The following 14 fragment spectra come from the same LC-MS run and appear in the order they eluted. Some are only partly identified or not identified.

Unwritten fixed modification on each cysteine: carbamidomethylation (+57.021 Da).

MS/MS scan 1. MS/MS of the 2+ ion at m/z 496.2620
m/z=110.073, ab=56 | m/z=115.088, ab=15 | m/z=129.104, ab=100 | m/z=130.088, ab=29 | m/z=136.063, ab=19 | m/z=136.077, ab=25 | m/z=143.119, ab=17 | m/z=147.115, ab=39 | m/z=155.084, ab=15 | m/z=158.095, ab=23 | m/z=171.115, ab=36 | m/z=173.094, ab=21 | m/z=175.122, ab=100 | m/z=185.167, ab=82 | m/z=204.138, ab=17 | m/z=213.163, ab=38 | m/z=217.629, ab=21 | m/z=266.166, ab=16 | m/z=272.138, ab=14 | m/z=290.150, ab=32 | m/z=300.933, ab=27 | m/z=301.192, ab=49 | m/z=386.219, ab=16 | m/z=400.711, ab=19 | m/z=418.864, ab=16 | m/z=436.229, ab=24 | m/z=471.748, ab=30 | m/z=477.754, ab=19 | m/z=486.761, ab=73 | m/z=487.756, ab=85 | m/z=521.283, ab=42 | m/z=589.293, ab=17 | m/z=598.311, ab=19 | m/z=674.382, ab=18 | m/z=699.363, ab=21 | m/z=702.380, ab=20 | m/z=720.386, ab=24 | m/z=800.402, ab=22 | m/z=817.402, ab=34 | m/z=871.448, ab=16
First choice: RGFNNIN(+0.98)R
Match confidence: weak
Neutral mass: 990.509 Da
Assignments: y1-NH3 at 158.095, y1 at 175.122, y2-H2O at 272.138, y2 at 290.150, precursor-NH3²⁺ at 487.756, b5 at 589.293, a6 at 674.382, b6 at 702.380, b7 at 817.402

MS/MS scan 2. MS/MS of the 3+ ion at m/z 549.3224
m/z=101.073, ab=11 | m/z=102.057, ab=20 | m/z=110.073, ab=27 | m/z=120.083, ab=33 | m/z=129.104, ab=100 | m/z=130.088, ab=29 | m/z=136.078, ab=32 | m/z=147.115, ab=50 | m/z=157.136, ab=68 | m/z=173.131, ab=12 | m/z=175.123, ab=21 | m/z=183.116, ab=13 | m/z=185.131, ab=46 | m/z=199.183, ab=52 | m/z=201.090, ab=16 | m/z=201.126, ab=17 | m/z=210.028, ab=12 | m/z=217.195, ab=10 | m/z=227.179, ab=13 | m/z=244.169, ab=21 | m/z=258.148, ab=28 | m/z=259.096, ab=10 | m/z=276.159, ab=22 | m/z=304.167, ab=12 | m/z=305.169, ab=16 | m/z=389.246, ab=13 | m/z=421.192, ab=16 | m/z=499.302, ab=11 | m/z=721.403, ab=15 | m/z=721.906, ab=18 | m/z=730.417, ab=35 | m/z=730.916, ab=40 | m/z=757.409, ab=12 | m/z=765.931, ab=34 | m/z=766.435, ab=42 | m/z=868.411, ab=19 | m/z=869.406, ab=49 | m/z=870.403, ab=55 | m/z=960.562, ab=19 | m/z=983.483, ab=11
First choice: LAEELKNSELKIEK at M+2
Match confidence: strong
Elemental formula: C72H126N18O25; Matched intensity: 52%; Cleavages seen: 5 of 13; Neutral mass: 1644.945 Da (M+2 peak)
Assignments: imm(E) at 102.057, y1-H2O at 129.104, y1-NH3 at 130.088, y1 at 147.115, a2 at 157.136, b2 at 185.131, y2-H2O at 258.148, y2 at 276.159, y3 at 389.246, y12-H2O²⁺ at 721.403, y12-NH3²⁺ at 721.906, y12²⁺ at 730.417, y12²⁺+i at 730.916, y13²⁺ at 765.931, y13²⁺+i at 766.435

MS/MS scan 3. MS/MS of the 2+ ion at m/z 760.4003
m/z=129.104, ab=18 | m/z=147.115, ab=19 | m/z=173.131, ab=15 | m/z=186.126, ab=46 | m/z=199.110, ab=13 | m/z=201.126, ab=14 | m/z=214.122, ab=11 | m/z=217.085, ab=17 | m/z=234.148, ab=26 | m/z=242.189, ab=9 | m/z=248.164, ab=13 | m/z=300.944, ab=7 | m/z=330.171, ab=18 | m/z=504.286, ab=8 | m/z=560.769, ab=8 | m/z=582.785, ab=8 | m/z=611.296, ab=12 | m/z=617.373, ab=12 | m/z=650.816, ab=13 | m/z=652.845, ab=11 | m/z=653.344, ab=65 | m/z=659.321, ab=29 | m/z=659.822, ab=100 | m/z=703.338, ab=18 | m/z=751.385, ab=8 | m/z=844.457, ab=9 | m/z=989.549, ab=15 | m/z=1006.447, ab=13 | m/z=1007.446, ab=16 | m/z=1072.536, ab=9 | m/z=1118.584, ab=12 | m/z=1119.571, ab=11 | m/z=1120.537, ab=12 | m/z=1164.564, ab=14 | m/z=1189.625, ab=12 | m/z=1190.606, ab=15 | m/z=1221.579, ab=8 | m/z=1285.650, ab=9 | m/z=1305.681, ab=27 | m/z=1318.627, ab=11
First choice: TDIAESDAVIQQTK at M+1
Match confidence: very strong
Elemental formula: C63H107N17O26; Matched intensity: 21%; Cleavages seen: 8 of 13; Neutral mass: 1518.786 Da (M+1 peak)
Assignments: y1-H2O at 129.104, y1 at 147.115, b2 at 217.085, y2 at 248.164, b3 at 330.171, y4 at 504.286, y5 at 617.373, precursor-NH3²⁺ at 751.385, y9 at 989.549, y10 at 1118.584, y11 at 1189.625

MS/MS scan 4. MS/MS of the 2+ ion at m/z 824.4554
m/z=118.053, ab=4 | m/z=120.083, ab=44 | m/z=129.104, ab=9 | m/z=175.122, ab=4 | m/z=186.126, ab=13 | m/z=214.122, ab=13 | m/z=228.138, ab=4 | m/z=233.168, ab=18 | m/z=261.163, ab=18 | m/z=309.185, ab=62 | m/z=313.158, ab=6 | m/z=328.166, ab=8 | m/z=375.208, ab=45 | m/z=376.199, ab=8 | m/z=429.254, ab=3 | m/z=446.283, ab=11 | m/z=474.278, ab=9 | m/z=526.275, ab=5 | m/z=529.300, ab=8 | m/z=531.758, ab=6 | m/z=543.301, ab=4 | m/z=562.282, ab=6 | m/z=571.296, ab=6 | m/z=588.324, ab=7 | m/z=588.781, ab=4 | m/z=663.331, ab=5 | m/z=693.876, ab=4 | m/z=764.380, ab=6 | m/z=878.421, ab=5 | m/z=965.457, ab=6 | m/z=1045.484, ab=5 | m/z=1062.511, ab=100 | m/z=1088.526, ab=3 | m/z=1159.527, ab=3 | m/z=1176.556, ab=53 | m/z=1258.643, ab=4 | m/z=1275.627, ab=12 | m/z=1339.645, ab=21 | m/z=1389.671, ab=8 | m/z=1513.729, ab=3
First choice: no confident match
Neutral mass: 1646.896 Da

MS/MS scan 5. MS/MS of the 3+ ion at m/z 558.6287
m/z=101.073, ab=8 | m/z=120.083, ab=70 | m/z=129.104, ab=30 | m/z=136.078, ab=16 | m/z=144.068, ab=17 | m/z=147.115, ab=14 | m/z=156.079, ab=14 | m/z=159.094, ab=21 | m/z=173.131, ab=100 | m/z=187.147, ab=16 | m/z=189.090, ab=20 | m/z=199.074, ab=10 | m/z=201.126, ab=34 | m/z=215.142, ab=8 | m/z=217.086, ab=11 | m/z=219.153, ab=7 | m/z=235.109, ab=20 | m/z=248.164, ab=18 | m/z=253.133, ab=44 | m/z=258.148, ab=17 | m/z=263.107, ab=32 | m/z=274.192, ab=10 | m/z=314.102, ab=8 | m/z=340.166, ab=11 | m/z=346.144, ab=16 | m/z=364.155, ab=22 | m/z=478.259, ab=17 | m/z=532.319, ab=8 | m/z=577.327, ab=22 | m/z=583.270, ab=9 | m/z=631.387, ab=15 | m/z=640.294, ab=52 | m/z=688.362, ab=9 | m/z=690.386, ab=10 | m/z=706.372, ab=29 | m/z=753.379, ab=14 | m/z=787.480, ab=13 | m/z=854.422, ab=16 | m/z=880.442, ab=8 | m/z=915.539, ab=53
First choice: YKNVFDSLEVTETK at M+1
Match confidence: strong
Elemental formula: C75H117N17O26; Matched intensity: 28%; Cleavages seen: 6 of 13; Neutral mass: 1672.864 Da (M+1 peak)
Assignments: imm(F) at 120.083, y1-H2O at 129.104, imm(Y) at 136.078, y1 at 147.115, y2 at 248.164, y4 at 478.259, y5 at 577.327, y6-H2O at 688.362, y6 at 706.372, b7 at 854.422

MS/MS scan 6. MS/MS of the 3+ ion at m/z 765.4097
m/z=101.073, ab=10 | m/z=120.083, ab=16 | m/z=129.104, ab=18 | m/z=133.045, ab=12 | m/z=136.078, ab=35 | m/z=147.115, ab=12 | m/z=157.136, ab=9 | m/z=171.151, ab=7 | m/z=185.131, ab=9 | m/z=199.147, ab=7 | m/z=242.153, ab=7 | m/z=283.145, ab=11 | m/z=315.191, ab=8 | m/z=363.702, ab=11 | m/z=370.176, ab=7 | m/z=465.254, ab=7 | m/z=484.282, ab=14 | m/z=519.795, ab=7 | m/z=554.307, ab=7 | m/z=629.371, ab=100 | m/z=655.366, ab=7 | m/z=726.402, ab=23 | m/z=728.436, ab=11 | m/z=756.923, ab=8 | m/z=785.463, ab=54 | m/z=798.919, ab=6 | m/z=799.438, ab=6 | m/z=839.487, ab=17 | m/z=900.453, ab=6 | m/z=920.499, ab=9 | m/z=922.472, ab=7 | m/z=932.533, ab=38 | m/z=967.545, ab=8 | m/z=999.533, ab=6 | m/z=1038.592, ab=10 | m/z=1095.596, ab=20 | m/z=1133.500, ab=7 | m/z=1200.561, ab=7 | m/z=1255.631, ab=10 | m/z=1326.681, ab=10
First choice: NKGALGNAIQACYFGVPANSIK at M+1
Match confidence: very strong
Elemental formula: C101H161N29O30S; Matched intensity: 84%; Cleavages seen: 11 of 21; Neutral mass: 2293.207 Da (M+1 peak)
Assignments: imm(Q) at 101.073, imm(F) at 120.083, y1-H2O at 129.104, imm(C(cam)) at 133.045, imm(Y) at 136.078, y1 at 147.115, int AL-CO at 157.136, int AL at 185.131, int IQ at 242.153, b3-NH3 at 283.145, y6²⁺ at 315.191, b8²⁺ at 363.702, int PANS at 370.176, b10²⁺ at 484.282, b11²⁺ at 519.795, y6 at 629.371, b7 at 655.366, b8 at 726.402, y7 at 728.436, y8 at 785.463, b9 at 839.487, y9 at 932.533, b10 at 967.545, b11 at 1038.592, y10 at 1095.596, y11 at 1255.631, y12 at 1326.681

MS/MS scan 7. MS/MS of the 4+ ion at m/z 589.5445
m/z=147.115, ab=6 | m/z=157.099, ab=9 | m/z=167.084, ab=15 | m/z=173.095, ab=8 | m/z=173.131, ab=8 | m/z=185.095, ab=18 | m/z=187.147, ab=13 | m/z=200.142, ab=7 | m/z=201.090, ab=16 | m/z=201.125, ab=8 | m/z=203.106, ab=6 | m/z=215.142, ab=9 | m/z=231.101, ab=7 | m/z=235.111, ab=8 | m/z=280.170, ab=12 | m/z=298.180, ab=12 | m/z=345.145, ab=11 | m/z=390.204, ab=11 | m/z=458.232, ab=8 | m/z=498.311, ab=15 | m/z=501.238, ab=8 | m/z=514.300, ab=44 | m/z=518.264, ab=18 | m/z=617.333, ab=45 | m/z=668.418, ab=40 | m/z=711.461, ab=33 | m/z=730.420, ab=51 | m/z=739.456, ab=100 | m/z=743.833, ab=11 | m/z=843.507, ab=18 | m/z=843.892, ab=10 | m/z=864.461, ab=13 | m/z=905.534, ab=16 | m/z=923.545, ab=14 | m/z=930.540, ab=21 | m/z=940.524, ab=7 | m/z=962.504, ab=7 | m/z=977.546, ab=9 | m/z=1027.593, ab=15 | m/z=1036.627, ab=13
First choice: TENIPLSINDLEHAYCHAEK at M+1
Match confidence: moderate
Neutral mass: 2354.149 Da (M+1 peak)
Assignments: y1 at 147.115, a2 at 203.106, b2 at 231.101, b3 at 345.145, b4 at 458.232, y12²⁺ at 743.833, y14²⁺ at 843.892

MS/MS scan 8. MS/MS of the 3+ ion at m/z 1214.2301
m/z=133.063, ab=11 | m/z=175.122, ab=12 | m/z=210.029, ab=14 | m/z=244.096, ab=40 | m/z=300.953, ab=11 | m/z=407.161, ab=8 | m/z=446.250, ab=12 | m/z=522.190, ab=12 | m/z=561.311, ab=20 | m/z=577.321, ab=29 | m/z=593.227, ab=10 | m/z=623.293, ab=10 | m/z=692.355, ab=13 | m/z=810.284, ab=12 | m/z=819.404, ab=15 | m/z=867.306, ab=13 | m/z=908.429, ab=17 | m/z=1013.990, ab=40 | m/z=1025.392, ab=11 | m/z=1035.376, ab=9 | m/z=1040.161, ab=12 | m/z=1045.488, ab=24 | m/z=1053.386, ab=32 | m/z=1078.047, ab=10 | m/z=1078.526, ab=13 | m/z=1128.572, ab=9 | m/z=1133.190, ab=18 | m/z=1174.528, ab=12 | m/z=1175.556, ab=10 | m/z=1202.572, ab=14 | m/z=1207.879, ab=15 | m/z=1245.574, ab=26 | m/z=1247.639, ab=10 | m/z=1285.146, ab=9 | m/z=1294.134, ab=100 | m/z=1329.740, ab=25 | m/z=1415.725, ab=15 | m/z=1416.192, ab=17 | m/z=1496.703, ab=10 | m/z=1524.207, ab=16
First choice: DQYDAGCGWPSFTKPINQTEVAEHTDDTLGMR at M+1
Match confidence: very strong
Elemental formula: C155H231N43O55S2; Matched intensity: 73%; Cleavages seen: 18 of 31; Neutral mass: 3639.668 Da (M+1 peak)
Assignments: y1 at 175.122, b2 at 244.096, b3 at 407.161, b4 at 522.190, int PSFTK at 561.311, y5 at 577.321, b5 at 593.227, y11²⁺ at 623.293, y6 at 692.355, b7 at 810.284, b8 at 867.306, y8 at 908.429, y18²⁺ at 1013.990, a9 at 1025.392, b9-H2O at 1035.376, y9 at 1045.488, b9 at 1053.386, y19²⁺ at 1078.047, y20²⁺ at 1128.572, y10 at 1174.528, y31³⁺ at 1175.556, precursor-H2O³⁺ at 1207.879, y11 at 1245.574, y23-H2O²⁺ at 1285.146, y23²⁺ at 1294.134, y27²⁺ at 1524.207

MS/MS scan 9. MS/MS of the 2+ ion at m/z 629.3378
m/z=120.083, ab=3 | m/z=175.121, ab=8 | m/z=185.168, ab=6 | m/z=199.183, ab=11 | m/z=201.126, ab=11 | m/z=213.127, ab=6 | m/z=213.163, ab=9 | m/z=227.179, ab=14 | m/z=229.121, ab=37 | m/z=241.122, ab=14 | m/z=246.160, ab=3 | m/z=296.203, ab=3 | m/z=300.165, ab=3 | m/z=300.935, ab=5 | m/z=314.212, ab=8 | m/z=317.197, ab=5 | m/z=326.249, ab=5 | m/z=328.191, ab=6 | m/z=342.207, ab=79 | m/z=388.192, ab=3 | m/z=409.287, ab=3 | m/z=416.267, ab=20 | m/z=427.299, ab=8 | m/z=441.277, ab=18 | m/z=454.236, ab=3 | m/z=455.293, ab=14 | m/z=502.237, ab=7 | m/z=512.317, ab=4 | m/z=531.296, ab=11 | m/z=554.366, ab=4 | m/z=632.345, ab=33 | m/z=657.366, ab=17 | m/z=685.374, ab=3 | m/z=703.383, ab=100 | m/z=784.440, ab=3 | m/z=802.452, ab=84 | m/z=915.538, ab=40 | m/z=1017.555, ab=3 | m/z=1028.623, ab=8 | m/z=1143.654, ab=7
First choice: (+26.02)-VDFNVPLQDGK
Match confidence: weak
Neutral mass: 1256.661 Da
Assignments: imm(F) at 120.083, a2 at 213.127, b2 at 241.122, b3 at 388.192, b4 at 502.237, y6 at 657.366, y9 at 1017.555

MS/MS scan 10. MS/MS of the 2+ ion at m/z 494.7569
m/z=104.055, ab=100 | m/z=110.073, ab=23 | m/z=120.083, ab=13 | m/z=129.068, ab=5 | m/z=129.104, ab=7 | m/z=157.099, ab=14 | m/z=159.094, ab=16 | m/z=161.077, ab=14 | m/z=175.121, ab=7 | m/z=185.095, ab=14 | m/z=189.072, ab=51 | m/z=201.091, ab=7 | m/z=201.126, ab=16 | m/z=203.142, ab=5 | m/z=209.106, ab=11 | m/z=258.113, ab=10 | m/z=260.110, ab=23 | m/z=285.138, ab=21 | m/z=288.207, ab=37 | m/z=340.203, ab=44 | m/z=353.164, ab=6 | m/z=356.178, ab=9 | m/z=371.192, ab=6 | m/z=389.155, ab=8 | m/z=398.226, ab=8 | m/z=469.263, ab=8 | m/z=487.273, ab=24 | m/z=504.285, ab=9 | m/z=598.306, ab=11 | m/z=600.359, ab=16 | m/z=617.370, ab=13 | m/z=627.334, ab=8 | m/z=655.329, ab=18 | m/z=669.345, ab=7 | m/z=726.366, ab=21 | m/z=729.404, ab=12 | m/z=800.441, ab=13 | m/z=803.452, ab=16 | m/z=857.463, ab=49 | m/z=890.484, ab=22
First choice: MGAEIFHAL
Match confidence: very strong
Elemental formula: C45H69N11O12S; Matched intensity: 66%; Cleavages seen: 7 of 8; Neutral mass: 987.499 Da
Assignments: imm(M) at 104.055, imm(H) at 110.073, imm(F) at 120.083, int GA at 129.068, a2 at 161.077, b2 at 189.072, int AE at 201.091, y2 at 203.142, int HA at 209.106, int GAE at 258.113, b3 at 260.110, int FH at 285.138, y3 at 340.203, int FHA at 356.178, b4 at 389.155, int IFH at 398.226, y4-H2O at 469.263, y4 at 487.273, y5 at 600.359, y6 at 729.404, y7 at 800.441, y8 at 857.463

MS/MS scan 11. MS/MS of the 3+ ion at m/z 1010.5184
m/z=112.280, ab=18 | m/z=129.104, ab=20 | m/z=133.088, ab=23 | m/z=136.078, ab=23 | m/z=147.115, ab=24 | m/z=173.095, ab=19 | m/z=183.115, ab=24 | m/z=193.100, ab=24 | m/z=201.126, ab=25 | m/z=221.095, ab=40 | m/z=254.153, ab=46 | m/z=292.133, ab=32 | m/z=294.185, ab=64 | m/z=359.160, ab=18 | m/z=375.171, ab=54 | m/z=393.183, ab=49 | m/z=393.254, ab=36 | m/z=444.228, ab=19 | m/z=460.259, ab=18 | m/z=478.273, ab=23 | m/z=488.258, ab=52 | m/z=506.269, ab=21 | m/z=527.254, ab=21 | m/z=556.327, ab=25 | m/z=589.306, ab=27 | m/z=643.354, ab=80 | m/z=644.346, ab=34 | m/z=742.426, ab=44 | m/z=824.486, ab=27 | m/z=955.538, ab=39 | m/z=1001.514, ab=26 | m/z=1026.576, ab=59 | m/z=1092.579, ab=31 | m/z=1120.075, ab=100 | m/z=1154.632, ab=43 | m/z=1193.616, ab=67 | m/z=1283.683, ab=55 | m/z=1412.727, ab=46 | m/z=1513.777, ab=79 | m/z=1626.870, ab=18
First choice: VTAADSVFPFAQAETAW(+31.99)LPNKTDIYNK
Match confidence: very weak
Neutral mass: 3028.533 Da
Assignments: imm(Y) at 136.078, y1 at 147.115, b2-H2O at 183.115, b2 at 201.126, b3-H2O at 254.153, b6-H2O at 527.254, y9 at 1092.579, y19²⁺ at 1120.075

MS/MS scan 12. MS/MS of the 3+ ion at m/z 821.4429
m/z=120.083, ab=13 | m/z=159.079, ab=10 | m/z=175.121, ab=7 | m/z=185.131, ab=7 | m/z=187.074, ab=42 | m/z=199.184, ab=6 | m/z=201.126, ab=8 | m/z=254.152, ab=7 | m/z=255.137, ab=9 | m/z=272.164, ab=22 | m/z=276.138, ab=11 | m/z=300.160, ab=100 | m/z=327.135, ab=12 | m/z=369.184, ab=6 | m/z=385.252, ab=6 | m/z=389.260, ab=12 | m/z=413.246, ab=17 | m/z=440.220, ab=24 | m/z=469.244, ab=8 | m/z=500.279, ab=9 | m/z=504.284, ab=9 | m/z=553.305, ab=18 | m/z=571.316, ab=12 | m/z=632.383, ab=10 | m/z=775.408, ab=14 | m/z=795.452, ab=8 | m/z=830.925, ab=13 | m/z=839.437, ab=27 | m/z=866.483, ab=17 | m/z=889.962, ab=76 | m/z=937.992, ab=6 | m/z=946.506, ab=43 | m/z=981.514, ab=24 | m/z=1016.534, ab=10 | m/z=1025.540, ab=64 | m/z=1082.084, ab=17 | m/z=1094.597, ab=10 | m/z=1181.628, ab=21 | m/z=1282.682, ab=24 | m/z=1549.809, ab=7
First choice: DALLSALTQN(-17.03)GITSIDAYKDTLR
Match confidence: moderate
Neutral mass: 2461.307 Da
Assignments: a2 at 159.079, y1 at 175.121, int AL at 185.131, b2 at 187.074, int LS at 201.126, a3 at 272.164, b3 at 300.160, int TQN(-17.03) at 327.135, int N(-17.03)GIT at 369.184, a4 at 385.252, y3 at 389.260, b4 at 413.246, int LTQN(-17.03) at 440.220, b5 at 500.279, y4 at 504.284, b6-H2O at 553.305, b6 at 571.316, y5 at 632.383, y14²⁺ at 775.408, y6 at 795.452, y15-NH3²⁺ at 830.925, y15²⁺ at 839.437, y7 at 866.483, y16²⁺ at 889.962, y17-NH3²⁺ at 937.992, y17²⁺ at 946.506, y8 at 981.514, y19-H2O²⁺ at 1016.534, y19²⁺ at 1025.540, y20²⁺ at 1082.084, y9 at 1094.597, y10 at 1181.628, y11 at 1282.682, y14 at 1549.809

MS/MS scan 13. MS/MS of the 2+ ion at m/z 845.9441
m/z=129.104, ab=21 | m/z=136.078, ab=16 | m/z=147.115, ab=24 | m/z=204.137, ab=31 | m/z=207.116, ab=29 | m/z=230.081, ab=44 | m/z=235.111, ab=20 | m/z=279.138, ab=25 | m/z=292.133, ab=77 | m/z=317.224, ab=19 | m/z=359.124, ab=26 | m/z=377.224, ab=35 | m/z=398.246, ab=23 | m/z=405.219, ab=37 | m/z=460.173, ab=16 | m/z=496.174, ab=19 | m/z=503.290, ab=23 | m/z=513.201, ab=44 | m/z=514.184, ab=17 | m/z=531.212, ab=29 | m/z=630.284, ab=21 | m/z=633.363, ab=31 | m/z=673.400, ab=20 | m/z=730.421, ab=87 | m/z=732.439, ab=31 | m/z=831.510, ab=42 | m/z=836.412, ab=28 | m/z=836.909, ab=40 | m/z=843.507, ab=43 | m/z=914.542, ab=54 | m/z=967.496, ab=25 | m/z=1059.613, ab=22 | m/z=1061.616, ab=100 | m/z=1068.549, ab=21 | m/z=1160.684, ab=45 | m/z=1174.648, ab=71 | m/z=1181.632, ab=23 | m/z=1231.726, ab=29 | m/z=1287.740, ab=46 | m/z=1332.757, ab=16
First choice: NN(+0.98)ETAVFALGGLGEIGK
Match confidence: moderate
Next best: N(+0.98)NETAVFALGGLGEIGK, very weak
Neutral mass: 1689.874 Da
Assignments for the first candidate: y1-H2O at 129.104, y1 at 147.115, y2 at 204.137, b2 at 230.081, y3 at 317.224, b3 at 359.124, b4 at 460.173, y5 at 503.290, b5-H2O at 513.201, b5-NH3 at 514.184, b5 at 531.212, b6 at 630.284, y7 at 673.400, y8 at 730.421, y9 at 843.507, y10 at 914.542, y11 at 1061.616, y12 at 1160.684, y13 at 1231.726

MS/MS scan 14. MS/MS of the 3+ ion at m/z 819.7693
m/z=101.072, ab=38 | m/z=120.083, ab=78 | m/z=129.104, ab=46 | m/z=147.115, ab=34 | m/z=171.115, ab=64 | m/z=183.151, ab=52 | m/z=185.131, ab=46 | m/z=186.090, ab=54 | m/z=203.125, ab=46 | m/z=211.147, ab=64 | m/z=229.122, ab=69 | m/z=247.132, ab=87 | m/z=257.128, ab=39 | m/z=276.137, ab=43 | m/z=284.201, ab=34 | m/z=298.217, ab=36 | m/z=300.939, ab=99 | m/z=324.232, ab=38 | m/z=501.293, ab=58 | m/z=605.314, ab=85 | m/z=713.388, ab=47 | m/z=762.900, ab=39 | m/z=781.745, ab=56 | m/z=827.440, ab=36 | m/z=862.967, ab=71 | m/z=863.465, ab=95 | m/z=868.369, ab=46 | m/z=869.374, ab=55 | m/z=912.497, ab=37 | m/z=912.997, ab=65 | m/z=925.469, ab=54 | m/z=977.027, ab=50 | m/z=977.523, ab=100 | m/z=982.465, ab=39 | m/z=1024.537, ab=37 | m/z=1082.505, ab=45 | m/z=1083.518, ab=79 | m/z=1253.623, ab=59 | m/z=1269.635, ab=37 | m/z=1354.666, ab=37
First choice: TKEYQALAAAVEHQLAVEAGQLD at M+2
Match confidence: weak
Neutral mass: 2456.286 Da (M+2 peak)
Assignments: imm(Q) at 101.072, y2-H2O at 229.122, y2 at 247.132, b15²⁺ at 827.440, b16²⁺ at 862.967, b16²⁺+i at 863.465, b17²⁺ at 912.497, b17²⁺+i at 912.997, b18²⁺ at 977.027, b18²⁺+i at 977.523

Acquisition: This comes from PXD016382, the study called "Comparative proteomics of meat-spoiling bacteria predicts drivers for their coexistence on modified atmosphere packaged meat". Five meat-spoiling bacteria (Brochothrix thermosphacta and four lactic acid bacteria of the genera Carnobacterium and Leuconostoc) were grown in a meat simulation medium under constant aeration with air, 100% N2, 30% CO2/70% O2 or 30% CO2/70% N2. The study asks how oxygen and carbon dioxide reshape each species' proteome, using label-free quantitative proteomics of exponential-phase cells from triplicate cultures. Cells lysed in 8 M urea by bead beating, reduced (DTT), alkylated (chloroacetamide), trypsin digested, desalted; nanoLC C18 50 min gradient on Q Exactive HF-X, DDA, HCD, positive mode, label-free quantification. Sample conditions: material: bacterial cells; medium: meat simulation medium; time: exponential growth phase. Cleavage enzyme: trypsin. Recorded with HCD fragmentation (instrument: Q Exactive HF-X).